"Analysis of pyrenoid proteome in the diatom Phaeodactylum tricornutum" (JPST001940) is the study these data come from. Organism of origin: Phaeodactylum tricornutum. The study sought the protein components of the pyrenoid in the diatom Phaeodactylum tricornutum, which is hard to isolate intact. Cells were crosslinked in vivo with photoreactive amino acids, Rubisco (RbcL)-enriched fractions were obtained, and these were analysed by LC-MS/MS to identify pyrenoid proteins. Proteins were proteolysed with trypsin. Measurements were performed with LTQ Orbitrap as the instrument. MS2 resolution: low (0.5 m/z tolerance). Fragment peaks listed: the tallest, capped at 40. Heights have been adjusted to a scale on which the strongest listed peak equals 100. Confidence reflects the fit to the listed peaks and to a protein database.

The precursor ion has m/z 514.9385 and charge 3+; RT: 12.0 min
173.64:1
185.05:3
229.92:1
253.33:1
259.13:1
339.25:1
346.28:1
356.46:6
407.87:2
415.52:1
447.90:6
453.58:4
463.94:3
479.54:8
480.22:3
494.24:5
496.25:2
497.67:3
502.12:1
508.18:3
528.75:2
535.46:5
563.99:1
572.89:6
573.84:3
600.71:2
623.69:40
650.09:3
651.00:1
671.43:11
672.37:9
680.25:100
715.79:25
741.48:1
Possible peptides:
  IAITEGPQEEEKKA - very high
PTMs: none; Precursor error: -0.0 ppm; Intensity explained: 69%; Bonds covered: 5 of 13; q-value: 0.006; Source protein: SHSP domain-containing protein (PTTT1_LOCUS29852, A0A8J9X3Q3); Organism: Phaeodactylum tricornutum
Marked peaks:
680.25: y12++
623.69: y11++
715.79: y13++
479.54: y8++ or b13-H2O+++
572.89: y10++
508.18: y9++
185.05: b2